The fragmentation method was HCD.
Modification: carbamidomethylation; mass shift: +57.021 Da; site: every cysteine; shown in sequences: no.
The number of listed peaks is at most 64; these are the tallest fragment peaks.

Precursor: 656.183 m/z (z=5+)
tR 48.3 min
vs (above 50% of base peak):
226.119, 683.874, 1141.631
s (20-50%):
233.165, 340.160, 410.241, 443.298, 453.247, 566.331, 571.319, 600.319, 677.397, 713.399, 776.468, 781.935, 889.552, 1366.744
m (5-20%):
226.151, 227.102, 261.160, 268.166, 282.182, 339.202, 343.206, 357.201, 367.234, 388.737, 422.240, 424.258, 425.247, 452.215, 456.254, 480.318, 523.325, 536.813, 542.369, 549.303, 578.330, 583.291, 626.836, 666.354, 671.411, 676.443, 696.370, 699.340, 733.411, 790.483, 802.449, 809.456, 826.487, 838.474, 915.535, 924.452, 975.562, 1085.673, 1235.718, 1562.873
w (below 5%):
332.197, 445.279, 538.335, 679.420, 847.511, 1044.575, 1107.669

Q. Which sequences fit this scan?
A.
  FLPQNILPLAQPAVVLPVPQPEIMEVPKAK [0.99]

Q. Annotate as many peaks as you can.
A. 443.298 is y4, 542.369 is y5 +V, 671.411 is y6 +E, 802.449 is y7 +M, 915.535 is y8 +I, 1044.575 is y9 +E, 1141.631 is y10 +P, 571.319 is y10 2+, 1366.744 is y12 +PQ, 683.874 is y12 2+, 456.254 is y12 3+, 733.411 is y13 2+ +V, 1562.873 is y14 +P, 781.935 is y14 2+, 838.474 is y15 2+ +L, 261.160 is b2 +FL, 600.319 is b5 +PQN, 713.399 is b6 +I, 826.487 is b7 +L, 1107.669 is b10 +PLA, 1235.718 is b11 +Q, 626.836 is y11-NH3 2+, 583.291 is b5-NH3, 696.370 is b6-NH3, 809.456 is b7-NH3, 233.165 is a2, 226.119 is PQ internal, 227.102 is PE internal, 268.166 is PAV internal, 282.182 is PLA internal, 339.202 is LPQ internal, 340.160 is PQN internal, 367.234 is PAVV internal, 410.241 is PLAQ internal, 422.240 is PVPQ internal, 452.215 is PQPE internal, 453.247 is LPQN internal, 480.318 is PAVVL internal, 566.331 is PQNIL internal, 578.330 is PLAQPA internal, 699.340 is PEIMEV internal

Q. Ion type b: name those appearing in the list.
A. b2, b5, b6, b7, b10 and b11.